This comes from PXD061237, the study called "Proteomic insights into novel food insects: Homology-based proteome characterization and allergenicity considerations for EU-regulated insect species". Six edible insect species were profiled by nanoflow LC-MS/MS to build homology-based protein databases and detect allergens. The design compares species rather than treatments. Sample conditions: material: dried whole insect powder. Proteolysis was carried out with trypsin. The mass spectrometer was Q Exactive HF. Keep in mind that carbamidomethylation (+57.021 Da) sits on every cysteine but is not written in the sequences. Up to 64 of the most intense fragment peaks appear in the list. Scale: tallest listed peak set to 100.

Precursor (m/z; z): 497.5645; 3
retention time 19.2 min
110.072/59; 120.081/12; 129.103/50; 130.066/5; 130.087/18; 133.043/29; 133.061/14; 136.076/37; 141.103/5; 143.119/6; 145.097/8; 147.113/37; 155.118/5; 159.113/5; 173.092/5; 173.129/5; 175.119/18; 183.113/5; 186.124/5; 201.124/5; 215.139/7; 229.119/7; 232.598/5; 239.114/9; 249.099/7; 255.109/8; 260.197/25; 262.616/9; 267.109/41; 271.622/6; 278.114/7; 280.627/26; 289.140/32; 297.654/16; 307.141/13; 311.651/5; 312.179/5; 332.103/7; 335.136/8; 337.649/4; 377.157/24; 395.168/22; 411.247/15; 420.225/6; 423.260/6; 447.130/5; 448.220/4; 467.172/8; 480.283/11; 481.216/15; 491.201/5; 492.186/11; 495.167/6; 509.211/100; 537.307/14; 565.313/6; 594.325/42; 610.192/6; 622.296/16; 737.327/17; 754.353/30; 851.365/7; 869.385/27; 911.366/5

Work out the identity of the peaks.
147.11 -> y1, 260.20 -> y2, 423.26 -> y3, 480.28 -> y4, 537.31 -> y5, 594.33 -> y6, 754.35 -> y7, 869.39 -> y8, 267.11 -> b2, 395.17 -> b3, 509.21 -> b4, 255.11 -> b4^2, 622.30 -> b5, 311.65 -> b5^2, 737.33 -> b6, 129.10 -> y1-H2O, 130.09 -> y1-NH3, 851.37 -> y8-H2O, 249.10 -> b2-H2O, 377.16 -> b3-H2O, 491.20 -> b4-H2O, 492.19 -> b4-NH3, 239.11 -> a2, 481.22 -> a4, 201.12 -> internal-ID-CO, 229.12 -> internal-ID, 278.11 -> internal-GGY, 332.10 -> internal-CGGG, 335.14 -> internal-GGGY, 110.07 -> Imm-H, 133.04 -> Imm-C(cam), 136.08 -> Imm-Y

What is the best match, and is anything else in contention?
HEQNIDCGGGYLK
Est. probability: 98%

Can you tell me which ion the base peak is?
What appears at m/z 509.211 is b4, namely the first 4 residues (HEQN), charge 1+.